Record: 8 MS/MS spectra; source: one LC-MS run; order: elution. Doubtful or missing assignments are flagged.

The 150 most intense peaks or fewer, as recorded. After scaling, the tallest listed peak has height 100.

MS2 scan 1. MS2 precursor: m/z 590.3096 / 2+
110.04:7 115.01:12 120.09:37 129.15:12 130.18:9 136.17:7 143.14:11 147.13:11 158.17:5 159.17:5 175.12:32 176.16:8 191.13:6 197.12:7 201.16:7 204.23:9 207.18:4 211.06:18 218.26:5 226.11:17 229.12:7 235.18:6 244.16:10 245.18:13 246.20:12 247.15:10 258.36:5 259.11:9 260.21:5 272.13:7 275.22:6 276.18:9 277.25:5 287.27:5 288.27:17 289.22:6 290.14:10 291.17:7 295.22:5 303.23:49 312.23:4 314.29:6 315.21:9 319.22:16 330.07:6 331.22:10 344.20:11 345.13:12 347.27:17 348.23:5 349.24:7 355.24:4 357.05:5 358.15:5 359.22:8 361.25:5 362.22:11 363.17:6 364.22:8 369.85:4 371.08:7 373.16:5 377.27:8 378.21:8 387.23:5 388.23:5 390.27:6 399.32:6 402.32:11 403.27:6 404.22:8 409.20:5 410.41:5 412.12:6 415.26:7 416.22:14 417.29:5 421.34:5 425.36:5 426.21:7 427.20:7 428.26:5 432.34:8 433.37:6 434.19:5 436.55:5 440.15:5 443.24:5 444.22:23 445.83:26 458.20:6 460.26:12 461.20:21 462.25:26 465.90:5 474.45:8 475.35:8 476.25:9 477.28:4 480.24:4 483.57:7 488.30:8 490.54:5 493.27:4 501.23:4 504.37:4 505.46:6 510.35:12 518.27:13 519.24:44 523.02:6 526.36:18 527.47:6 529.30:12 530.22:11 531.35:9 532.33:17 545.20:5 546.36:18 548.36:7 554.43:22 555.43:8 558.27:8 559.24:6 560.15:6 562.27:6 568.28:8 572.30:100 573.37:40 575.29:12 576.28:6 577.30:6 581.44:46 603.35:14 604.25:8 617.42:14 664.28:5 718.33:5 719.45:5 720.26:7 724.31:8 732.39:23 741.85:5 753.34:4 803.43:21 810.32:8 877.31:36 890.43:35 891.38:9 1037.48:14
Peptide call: AAFSADEK[+57.0215]KR
Confidence: 0.70
Competing matches: nothing close
Observed mass: 1178.605 Da
Assignments: 115.01 a2, 120.09 immonium F, 143.14 b2, 175.12 y1, 272.13 b3-H2O, 290.14 b3, 303.23 y2, 349.24 a4, 359.22 b4-H2O, 377.27 b4, 402.32 y6^2+, 445.83 y7^2+, 488.30 y3, 519.24 y8^2+, 545.20 b6-H2O, 581.44 prec-H2O^2+, 617.42 y4, 732.39 y5, 803.43 y6, 877.31 b8, 890.43 y7, 891.38 y7 isotope, 1037.48 y8

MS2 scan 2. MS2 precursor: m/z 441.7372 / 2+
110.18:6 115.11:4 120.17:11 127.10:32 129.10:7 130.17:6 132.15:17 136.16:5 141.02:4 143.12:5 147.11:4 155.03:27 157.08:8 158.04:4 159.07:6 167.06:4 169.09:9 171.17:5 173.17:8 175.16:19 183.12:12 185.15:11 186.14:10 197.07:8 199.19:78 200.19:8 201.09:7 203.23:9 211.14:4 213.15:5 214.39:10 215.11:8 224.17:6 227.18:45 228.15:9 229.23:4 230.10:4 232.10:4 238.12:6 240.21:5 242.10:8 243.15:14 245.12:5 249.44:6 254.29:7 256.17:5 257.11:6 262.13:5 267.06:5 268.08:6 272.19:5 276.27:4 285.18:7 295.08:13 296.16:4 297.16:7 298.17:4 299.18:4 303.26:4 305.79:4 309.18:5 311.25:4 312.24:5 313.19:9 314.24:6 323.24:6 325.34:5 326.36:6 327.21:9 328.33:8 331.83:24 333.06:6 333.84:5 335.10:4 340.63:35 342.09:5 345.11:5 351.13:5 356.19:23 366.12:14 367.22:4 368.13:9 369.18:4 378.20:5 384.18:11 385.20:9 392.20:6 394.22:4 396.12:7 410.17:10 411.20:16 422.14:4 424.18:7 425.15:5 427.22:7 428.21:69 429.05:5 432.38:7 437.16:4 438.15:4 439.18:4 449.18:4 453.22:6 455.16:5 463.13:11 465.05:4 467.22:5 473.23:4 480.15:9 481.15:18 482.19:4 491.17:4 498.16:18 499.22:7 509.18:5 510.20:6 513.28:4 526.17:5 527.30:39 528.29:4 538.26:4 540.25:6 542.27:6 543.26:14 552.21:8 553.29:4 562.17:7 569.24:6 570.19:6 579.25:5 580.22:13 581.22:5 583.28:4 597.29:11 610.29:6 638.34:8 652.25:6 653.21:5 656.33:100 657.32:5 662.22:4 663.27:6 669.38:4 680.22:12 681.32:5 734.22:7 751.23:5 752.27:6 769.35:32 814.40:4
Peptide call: GPSAANVT[-18.0106]AL
Confidence: 0.90
Competing matches: nothing close
Precursor error: -0.9 ppm; Backbone bonds with an ion: 8 of 9; Observed mass: 881.460 Da; Stretches of unproven order: G1-P2
Assignments: 127.10 a2, 132.15 y1, 155.03 b2, 185.15 y2-H2O, 203.23 y2, 242.10 b3, 295.08 b4-H2O, 313.19 b4, 366.12 b5-H2O, 384.18 b5, 480.15 b6-H2O, 481.15 b6-NH3 or y5-H2O, 498.16 b6, 552.21 y6-H2O, 580.22 b7-NH3, 581.22 b7-NH3 isotope, 597.29 b7, 680.22 b8, 681.32 b8 isotope, 751.23 b9

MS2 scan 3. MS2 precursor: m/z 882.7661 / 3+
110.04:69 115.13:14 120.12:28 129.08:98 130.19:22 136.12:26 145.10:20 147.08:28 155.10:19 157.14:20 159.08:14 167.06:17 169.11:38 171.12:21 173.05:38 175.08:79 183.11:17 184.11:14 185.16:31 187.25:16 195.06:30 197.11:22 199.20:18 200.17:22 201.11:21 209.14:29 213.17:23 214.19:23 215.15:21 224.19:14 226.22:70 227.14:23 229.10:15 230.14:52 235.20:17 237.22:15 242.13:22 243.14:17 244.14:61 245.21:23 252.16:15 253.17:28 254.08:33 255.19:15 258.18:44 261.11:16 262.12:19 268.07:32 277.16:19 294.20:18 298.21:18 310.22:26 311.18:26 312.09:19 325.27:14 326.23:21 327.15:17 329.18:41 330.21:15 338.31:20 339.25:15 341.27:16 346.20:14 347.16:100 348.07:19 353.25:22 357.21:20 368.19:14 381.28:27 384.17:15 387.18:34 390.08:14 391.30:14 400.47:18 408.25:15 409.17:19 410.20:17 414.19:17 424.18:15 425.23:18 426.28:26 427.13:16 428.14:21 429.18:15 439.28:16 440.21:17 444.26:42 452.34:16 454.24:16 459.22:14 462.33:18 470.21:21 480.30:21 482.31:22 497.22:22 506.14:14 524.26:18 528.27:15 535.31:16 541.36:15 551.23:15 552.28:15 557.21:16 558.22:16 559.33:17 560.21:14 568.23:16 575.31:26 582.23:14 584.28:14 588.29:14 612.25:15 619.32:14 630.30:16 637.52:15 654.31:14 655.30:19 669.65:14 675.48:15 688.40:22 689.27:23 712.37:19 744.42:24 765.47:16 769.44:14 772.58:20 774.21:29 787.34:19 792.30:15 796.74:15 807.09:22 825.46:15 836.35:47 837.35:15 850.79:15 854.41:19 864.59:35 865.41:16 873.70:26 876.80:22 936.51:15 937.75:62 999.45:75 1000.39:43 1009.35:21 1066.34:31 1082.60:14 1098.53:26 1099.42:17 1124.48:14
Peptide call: ATVDKPC[+57.0215]PVNLTNHVYFNLDGDR with an M+1 precursor
Confidence: 0.99
Competing matches: nothing close
Backbone bonds with an ion: 14 of 22; Observed mass: 2645.276 Da (M+1 peak); Stretches of unproven order: A1-T2, V3-D4, P8-N10, L11-T12, N13-H14, L19-D20, G21-D22
Assignments: 110.04 immonium H, 120.12 immonium F, 136.12 immonium Y, 145.10 a2, 155.10 b2-H2O, 173.05 b2, 175.08 y1, 244.14 a3, 254.08 b3-H2O, 258.18 b5^2+, 347.16 y3, 387.18 b4, 497.22 b5-H2O, 557.21 y5-H2O, 558.22 y5-NH3, 575.31 y5, 612.25 b6, 675.48 y11^2+, 689.27 y6, 836.35 y7, 837.35 y7 isotope, 937.75 y16^2+, 999.45 y8, 1000.39 y8 isotope, 1066.34 y18^2+, 1082.60 b10, 1098.53 y9, 1099.42 y9 isotope

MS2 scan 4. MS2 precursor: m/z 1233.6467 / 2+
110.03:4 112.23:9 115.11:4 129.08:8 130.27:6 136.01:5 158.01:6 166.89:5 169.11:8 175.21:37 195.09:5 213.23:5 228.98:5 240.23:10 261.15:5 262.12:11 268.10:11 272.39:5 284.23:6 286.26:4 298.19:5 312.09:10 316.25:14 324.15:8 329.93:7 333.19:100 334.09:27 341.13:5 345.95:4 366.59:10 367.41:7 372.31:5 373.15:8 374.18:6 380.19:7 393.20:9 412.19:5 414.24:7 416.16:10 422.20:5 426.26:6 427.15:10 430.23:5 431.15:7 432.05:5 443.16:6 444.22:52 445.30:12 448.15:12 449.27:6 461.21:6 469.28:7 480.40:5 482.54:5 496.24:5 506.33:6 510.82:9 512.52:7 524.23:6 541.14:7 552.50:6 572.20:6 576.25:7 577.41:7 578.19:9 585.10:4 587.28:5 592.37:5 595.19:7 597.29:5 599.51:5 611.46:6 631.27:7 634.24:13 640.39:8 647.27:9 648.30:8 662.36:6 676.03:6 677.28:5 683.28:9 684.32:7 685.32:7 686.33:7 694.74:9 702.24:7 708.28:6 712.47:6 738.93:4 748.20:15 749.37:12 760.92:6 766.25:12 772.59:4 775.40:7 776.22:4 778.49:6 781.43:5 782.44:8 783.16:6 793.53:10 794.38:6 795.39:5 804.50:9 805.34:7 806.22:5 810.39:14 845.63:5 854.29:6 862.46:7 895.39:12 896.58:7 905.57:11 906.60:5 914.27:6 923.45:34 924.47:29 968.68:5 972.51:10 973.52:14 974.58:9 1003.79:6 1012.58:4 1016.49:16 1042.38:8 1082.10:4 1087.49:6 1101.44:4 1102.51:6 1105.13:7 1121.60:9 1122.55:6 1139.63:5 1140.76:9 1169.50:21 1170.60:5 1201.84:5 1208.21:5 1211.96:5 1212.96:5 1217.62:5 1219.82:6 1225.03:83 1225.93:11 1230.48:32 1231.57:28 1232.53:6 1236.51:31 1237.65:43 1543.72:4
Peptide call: EGTRPAVVIPTN[+0.9840]EELVIAQDASR
Confidence: 0.85
Competing matches: EGTRPAVVIPTNEELVIAQ[+0.9840]DASR [0.10]
These differ only in where the modification sits.
Precursor error: +1.1 ppm; Backbone bonds with an ion: 16 of 22; Observed mass: 2465.279 Da; Stretches of unproven order: E1-G2, T3-R4, A6-V8, P10-T11, V16-I17
Assignments, taking the likeliest candidate: 158.01 y1-NH3, 169.11 b2-H2O, 175.21 y1, 262.12 y2, 316.25 y3-NH3, 333.19 y3, 416.16 a4, 426.26 b4-H2O, 427.15 b4-NH3, 430.23 y4-H2O, 431.15 y4-NH3, 444.22 b4, 445.30 b4 isotope, 448.15 y4, 524.23 b5-NH3, 541.14 b5, 576.25 y5, 595.19 b6-NH3, 647.27 y6, 683.28 a7 or b13^2+, 782.44 a8, 793.53 b8-NH3, 794.38 b8-NH3 isotope, 804.50 b15^2+, 810.39 b8, 895.39 a9, 905.57 b9-H2O, 923.45 b9, 972.51 y9, 1101.44 y10, 1121.60 b11, 1122.55 b11 isotope, 1140.76 y21^2+, 1225.03 prec-H2O^2+, 1230.48 y11, 1231.57 y11 isotope, 1236.51 b12, 1543.72 y14

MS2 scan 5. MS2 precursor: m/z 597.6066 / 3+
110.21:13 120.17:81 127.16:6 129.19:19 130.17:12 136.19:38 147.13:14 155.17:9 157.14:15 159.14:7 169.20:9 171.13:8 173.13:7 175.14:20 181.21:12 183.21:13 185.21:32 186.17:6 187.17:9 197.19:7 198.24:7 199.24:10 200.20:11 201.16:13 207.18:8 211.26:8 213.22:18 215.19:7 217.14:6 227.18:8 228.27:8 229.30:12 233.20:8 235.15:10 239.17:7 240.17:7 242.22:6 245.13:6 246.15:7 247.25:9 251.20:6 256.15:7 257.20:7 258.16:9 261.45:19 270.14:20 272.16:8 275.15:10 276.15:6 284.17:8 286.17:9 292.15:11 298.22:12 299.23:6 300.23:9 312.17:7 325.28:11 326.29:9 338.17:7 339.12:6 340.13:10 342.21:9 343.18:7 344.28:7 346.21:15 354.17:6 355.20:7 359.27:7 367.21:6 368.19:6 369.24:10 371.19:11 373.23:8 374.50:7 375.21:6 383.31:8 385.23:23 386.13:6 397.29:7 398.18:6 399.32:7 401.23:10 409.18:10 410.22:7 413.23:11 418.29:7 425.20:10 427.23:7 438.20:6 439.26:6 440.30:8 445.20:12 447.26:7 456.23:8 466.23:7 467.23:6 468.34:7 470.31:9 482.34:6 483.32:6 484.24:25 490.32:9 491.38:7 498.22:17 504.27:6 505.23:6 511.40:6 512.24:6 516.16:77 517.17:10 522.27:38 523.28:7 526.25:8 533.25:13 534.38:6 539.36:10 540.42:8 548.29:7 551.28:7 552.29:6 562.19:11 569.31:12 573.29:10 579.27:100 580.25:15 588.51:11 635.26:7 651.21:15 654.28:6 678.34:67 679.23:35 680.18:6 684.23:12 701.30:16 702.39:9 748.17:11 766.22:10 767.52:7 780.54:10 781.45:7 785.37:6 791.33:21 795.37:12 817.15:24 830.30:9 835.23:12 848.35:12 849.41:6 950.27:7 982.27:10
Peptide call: no confident match
Observed mass: 1789.798 Da

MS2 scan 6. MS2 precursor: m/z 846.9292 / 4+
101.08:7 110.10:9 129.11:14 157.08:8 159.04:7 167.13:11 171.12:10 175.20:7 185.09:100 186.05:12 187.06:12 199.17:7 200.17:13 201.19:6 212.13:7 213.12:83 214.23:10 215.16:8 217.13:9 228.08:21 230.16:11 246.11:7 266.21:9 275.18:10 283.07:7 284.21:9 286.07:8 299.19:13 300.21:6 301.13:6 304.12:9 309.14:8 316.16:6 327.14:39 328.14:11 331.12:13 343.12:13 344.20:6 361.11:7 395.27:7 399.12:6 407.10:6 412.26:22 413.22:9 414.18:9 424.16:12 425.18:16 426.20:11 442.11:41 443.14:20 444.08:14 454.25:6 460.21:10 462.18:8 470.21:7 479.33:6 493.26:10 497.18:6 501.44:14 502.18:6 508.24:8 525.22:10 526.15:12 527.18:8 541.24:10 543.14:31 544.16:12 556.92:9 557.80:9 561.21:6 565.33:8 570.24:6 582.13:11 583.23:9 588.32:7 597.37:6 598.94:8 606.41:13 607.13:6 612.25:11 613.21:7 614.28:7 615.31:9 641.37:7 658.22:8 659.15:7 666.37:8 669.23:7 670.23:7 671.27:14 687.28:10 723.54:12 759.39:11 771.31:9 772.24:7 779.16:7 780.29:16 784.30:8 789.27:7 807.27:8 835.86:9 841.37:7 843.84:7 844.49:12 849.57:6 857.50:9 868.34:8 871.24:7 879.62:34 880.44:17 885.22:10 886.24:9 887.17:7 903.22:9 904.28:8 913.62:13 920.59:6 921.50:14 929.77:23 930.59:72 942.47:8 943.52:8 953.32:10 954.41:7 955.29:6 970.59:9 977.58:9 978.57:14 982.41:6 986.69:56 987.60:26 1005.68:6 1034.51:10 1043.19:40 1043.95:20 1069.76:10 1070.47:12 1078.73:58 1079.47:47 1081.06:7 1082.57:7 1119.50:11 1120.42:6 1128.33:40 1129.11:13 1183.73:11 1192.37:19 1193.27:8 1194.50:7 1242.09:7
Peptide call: [+26.0157]-DANDTGSTDVQVALLTAQINHLQGHFAEHKK
Confidence: 0.70
Competing matches: nothing close
Observed mass: 3383.688 Da
Assignments: 110.10 immonium H, 129.11 y1-H2O, 185.09 a2, 213.12 b2, 275.18 y2, 299.19 a3, 309.14 b3-H2O, 327.14 b3, 395.27 y3-NH3, 412.26 y3, 424.16 b4-H2O, 442.11 b4, 525.22 b5-H2O, 526.15 b5-NH3, 541.24 y4 or y9^2+, 543.14 b5, 544.16 b5 isotope, 612.25 y5, 666.37 y11^2+, 669.23 b7-H2O, 670.23 b7-NH3, 687.28 b7, 723.54 y12^2+, 759.39 y6, 771.31 b8-NH3, 879.62 y15^2+, 970.59 b19^2+, 986.69 y17^2+, 1043.19 y18^2+, 1078.73 y19^2+, 1128.33 y20^2+, 1192.37 y21^2+

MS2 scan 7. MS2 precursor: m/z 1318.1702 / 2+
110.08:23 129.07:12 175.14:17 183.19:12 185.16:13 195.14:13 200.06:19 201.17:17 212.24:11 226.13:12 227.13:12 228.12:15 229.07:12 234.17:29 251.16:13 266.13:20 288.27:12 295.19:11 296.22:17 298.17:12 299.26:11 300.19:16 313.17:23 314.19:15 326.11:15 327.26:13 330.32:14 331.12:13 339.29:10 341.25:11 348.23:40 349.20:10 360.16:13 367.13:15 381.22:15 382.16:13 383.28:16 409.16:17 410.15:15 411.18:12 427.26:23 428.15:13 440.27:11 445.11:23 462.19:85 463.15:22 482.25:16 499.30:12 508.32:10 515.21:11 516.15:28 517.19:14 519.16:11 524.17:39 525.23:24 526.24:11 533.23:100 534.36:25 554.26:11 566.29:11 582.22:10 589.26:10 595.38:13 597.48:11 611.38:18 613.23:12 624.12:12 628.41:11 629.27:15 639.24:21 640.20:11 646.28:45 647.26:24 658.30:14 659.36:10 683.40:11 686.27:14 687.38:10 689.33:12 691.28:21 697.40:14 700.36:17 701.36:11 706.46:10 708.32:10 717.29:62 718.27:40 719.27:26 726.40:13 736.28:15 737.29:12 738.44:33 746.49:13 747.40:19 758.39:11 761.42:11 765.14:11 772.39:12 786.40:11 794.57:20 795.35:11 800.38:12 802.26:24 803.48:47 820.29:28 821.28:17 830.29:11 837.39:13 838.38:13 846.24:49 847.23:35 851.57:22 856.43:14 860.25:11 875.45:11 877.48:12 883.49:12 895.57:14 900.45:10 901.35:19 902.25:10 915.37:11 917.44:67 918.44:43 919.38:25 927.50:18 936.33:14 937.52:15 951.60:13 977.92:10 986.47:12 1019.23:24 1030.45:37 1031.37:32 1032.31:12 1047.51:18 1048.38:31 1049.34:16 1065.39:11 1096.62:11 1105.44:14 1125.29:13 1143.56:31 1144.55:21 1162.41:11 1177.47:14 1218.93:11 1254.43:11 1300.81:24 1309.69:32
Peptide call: QALNN[+0.9840]GHTVEQAEVLLAEALANNSK
Confidence: 0.80
Competing matches: QALN[+0.9840]NGHTVEQAEVLLAEALANNSK [0.10]
These differ only in where the modification sits.
Organism: Salmonella phage; Observed mass: 2634.326 Da
Assignments, taking the likeliest candidate: 110.08 immonium H, 129.07 y1-H2O, 200.06 b2, 234.17 y2, 295.19 b3-H2O, 313.17 b3, 348.23 y3, 409.16 b4-H2O, 427.26 b4, 445.11 y4-NH3, 462.19 y4, 463.15 y4 isotope, 515.21 y5-H2O, 516.15 y5-NH3, 524.17 b5-H2O, 533.23 y5, 534.36 y5 isotope, 582.22 b6-NH3, 629.27 y6-NH3, 646.28 y6, 647.26 y6 isotope, 708.32 a7, 717.29 y7, 736.28 b7, 803.48 b15^2+, 820.29 b8-NH3, 821.28 b8-NH3 isotope, 837.39 b8, 846.24 y8, 917.44 y9, 918.44 y9 isotope, 936.33 b9, 1030.45 y10, 1047.51 b10-H2O or y20^2+, 1048.38 b10-NH3, 1049.34 b10-NH3 isotope, 1065.39 b10, 1143.56 y11, 1144.55 y11 isotope

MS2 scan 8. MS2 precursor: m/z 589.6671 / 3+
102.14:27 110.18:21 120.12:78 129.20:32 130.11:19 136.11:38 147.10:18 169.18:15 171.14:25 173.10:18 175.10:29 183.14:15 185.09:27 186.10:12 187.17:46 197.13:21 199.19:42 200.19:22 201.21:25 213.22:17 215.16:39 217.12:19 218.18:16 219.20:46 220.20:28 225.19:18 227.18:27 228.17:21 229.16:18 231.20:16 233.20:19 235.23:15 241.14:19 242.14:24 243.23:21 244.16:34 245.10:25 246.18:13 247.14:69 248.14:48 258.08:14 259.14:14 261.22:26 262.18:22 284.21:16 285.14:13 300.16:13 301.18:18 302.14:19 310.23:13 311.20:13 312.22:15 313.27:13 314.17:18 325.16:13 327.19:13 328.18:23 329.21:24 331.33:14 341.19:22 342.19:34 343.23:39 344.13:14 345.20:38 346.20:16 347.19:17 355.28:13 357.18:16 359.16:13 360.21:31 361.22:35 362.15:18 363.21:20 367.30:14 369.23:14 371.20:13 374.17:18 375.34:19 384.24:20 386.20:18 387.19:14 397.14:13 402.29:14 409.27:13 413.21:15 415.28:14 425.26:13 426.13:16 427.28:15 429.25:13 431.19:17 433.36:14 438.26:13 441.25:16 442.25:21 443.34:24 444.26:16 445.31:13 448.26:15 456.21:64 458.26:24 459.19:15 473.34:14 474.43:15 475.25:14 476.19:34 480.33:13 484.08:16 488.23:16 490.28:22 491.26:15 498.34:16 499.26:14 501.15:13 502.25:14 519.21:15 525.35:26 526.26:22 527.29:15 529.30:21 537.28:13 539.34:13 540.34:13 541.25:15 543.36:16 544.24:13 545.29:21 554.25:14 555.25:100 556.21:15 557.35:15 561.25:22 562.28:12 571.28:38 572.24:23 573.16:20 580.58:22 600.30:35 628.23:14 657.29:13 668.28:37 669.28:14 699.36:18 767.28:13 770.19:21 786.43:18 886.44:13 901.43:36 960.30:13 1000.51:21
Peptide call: [+26.0157]-SGAVDVIVVDSVAALTPK
Confidence: 0.85
Competing matches: nothing close
Precursor error: -1.7 ppm; Backbone bonds with an ion: 15 of 17; Observed mass: 1765.979 Da; Stretches of unproven order: S1-A3
Assignments: 147.10 y1, 242.14 b3, 244.16 y2, 327.19 y3-H2O, 341.19 b4, 345.20 y3, 456.21 b5, 458.26 y4, 529.30 y5, 537.28 b6-H2O, 555.25 b6, 556.21 b6 isotope, 600.30 y6, 668.28 b7, 669.28 b7 isotope, 699.36 y7, 786.43 y8, 901.43 y9, 1000.51 y10

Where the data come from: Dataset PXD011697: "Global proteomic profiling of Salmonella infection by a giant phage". The sample analysed here came from Salmonella phage SPN3US. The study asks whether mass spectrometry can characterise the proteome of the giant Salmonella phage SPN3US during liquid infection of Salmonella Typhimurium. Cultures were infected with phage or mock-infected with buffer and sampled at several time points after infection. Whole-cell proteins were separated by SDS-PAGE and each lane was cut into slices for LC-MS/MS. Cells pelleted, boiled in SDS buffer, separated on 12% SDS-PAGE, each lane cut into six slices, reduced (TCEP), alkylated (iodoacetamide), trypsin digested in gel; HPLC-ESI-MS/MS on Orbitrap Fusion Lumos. Sample details: material: cells; medium: M9CA medium with glucose. Cleavage enzyme: trypsin. These spectra were measured on Orbitrap Fusion Lumos. Fragment masses are of low resolution, good to about 0.5 m/z.